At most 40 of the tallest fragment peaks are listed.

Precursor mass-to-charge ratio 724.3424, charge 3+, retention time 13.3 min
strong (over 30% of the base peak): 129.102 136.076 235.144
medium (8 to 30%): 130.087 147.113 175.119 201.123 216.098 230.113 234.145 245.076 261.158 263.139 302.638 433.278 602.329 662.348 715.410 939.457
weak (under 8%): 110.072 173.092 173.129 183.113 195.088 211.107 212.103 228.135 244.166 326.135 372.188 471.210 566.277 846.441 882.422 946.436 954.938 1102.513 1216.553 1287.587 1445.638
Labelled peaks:
136.076,imm Y
235.144,a2
129.102,y1-18
263.139,b2
939.457,y10
433.278,y4
147.113,y1
662.348,y7
230.113,int(GTA)
130.087,y1-17
954.938,y20^2+
173.092,int(TA)
1445.638,y15
1287.587,y13
946.436,y20-17^2+
1216.553,y12
212.103,int(GTA-18)
1102.513,y11
882.422,y9
Suggested sequence: VYYGTAASAANYGGYGGN[+0.9840]ASKK [90%]
Elemental formula: C96H139N25O33; Precursor mass error: +4.0 ppm; Explained intensity: 66%; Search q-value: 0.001; From protein: PsbP C-terminal domain-containing protein (LOC100843794, I1I8E7); Measured neutral mass: 2170.005 Da

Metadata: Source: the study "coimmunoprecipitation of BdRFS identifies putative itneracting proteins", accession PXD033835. Species: Brachypodium distachyon. Conditions of this sample: material: leaf; health: healthy; extract: co-immunoprecipitation eluate, in-gel trypsin digest. The digesting enzyme was trypsin. Data were collected with HCD fragmentation on Q Exactive HF.